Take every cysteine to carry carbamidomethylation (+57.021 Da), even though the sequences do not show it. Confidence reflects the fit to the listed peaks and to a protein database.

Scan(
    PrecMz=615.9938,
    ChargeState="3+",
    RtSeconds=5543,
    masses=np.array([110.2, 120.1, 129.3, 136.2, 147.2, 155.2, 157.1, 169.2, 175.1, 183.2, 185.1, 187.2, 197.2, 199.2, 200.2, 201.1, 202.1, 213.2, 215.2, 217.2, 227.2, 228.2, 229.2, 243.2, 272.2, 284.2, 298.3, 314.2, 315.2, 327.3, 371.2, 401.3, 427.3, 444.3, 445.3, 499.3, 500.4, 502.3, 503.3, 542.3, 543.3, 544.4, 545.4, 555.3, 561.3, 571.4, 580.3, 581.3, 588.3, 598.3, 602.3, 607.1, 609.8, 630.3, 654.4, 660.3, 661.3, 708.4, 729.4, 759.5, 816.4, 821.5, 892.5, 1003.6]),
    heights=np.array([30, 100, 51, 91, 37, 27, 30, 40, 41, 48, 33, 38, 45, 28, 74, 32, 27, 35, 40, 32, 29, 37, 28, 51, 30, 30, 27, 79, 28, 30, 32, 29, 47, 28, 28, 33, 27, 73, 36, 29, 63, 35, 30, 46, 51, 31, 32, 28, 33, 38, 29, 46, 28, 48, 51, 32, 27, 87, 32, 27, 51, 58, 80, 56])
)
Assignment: [Acetyl]-EAAIQVSNVAIFNAATGK [highly likely]
Calculated mass: 1844.9632 Da
Intensity explained: 27%
Bond coverage: 10 of 17
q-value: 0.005
Observed mass: 1844.960 Da
Residues whose order the peaks leave open: E1-A2, S7-V9, N13-G17
Fragment matches: 120.1: immonium F, 147.2: y1, 215.2: a2, 243.2: b2, 314.2: b3, 427.3: b4, 555.3: b5, 561.3: y6, 654.4: b6, 708.4: y7, 821.5: y8, 892.5: y9

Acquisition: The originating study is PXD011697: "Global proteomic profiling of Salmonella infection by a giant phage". Enzymatic digestion was performed using trypsin. MS/MS acquired on Orbitrap Fusion Lumos. MS2 resolution: low (0.5 m/z tolerance).